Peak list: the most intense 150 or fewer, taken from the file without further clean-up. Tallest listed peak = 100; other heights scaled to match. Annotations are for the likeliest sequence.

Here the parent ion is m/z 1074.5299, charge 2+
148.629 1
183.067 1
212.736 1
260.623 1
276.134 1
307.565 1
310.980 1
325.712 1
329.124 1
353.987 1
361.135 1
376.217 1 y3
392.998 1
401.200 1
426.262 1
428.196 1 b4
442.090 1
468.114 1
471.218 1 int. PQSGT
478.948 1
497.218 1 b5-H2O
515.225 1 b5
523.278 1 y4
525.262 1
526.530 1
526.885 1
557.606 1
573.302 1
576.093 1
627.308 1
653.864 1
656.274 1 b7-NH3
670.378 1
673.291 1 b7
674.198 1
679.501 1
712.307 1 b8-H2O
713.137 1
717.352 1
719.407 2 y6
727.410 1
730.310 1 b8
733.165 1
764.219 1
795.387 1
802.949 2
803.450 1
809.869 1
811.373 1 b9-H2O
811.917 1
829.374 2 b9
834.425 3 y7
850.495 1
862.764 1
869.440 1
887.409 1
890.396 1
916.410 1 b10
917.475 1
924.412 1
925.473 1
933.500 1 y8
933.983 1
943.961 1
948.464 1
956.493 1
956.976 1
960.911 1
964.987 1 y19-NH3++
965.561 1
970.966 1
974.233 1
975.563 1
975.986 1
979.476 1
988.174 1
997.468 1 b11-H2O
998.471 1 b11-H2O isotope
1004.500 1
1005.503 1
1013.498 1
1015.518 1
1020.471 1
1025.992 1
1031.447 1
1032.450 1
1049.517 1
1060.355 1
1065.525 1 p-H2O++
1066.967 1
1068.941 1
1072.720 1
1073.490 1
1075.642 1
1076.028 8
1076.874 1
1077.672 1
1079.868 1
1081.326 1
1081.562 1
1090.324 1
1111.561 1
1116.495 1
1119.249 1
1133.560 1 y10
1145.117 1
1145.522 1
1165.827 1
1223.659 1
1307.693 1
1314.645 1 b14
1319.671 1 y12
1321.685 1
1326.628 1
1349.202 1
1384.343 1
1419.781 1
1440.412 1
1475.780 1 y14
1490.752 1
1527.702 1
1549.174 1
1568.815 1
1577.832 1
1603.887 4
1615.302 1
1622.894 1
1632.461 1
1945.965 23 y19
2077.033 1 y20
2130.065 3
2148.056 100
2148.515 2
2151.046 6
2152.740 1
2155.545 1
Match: AMPQSGTGVSVEAVDPVFQTK
Probability correct: 0.90
Monoisotopic mass: 2147.0569 Da | Explained intensity: 21% | Organism: Periconia digitata | Neutral mass: 2147.045 Da

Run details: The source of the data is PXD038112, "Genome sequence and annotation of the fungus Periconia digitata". The sample was taken from Periconia digitata. Sample conditions: strain: Y3 (CNCM I-4278); material: mycelium. Digested with trypsin. The spectra were recorded on timsTOF Pro.